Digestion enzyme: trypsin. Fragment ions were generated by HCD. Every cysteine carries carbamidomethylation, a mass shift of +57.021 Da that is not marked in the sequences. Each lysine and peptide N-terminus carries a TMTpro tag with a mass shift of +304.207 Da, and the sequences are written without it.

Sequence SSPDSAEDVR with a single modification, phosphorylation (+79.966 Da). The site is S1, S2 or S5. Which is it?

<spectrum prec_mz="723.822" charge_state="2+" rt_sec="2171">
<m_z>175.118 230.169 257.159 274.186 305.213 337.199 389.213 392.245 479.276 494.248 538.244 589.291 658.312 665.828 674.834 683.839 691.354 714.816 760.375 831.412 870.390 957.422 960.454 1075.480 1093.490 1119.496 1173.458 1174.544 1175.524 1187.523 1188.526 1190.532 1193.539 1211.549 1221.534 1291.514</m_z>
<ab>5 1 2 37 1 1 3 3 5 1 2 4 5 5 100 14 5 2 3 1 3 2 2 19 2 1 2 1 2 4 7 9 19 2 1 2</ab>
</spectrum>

A fit to b2 at 479.276 and b4 at 691.354 is obtained with S5 and not with S2. For b1 at 392.245, b2 at 479.276 and b4 at 691.354, S5 gives a match and placement on S1 gives none. site: S5 | peptide: SSPDS(ph)AEDVR.

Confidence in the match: secure, 99%
Identified fragments: y1 (175.118), y2-NH3 (257.159), y2 (274.186), cleaved tag (305.213), y3 (389.213), b1 (392.245), b2 (479.276), y5 (589.291), y6-H3PO4 (658.312), p-H3PO4++ (674.834), b4 (691.354), p-H2O++ (714.816), b5-H3PO4 (760.375), b6-H3PO4 (831.412), y8-H3PO4 (870.390), y9-H3PO4 (957.422), b7-H3PO4 (960.454), b8-H3PO4 (1075.480), b8 (1173.458), b9-H3PO4 (1174.544)